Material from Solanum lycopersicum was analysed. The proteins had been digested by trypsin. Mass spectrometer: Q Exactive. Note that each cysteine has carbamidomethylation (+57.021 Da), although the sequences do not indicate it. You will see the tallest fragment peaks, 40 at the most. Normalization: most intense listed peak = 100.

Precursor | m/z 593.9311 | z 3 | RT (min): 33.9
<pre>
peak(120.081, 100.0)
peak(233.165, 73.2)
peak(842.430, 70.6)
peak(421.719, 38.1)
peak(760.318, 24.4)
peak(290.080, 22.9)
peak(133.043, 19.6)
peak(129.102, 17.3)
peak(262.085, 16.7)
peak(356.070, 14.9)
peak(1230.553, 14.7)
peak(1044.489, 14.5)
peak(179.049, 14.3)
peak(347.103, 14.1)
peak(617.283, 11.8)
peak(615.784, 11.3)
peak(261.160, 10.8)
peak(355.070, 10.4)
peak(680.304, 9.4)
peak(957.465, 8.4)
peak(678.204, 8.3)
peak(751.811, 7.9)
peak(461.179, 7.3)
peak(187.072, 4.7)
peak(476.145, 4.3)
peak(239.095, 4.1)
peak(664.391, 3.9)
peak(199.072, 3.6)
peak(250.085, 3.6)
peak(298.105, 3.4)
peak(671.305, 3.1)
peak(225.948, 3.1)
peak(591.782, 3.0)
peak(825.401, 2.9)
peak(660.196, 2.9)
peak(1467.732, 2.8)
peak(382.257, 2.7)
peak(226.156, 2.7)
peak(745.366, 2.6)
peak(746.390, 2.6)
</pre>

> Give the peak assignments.
* 120.08 = immonium F
* 133.04 = immonium C(cam)
* 179.05 = y1
* 187.07 = EG internal
* 226.16 = PK internal
* 233.17 = a2
* 250.09 = y2
* 261.16 = b2
* 262.09 = CE-CO internal
* 290.08 = CE internal
* 347.10 = y3-NH3
* 382.26 = PKR internal
* 421.72 = y7++
* 461.18 = y4
* 476.15 = CEGE internal
* 615.78 = y11++
* 617.28 = y5
* 664.39 = PKRPNA internal
* 671.31 = y12-H2O++
* 680.30 = y12++
* 751.81 = y13-NH3++
* 760.32 = y13++
* 825.40 = y7-NH3
* 842.43 = y7
* 957.47 = y8
* 1044.49 = y9
* 1230.55 = y11

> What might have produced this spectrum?
FICEGESDPKRPNAC
Estimated probability: 0.99

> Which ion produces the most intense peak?
The signal at m/z 120.081 is annotated immonium F: the immonium ion of phenylalanine.

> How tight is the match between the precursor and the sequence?
By calculation the m/z is 593.9311, which means an error of -0.1 ppm.

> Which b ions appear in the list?
b2.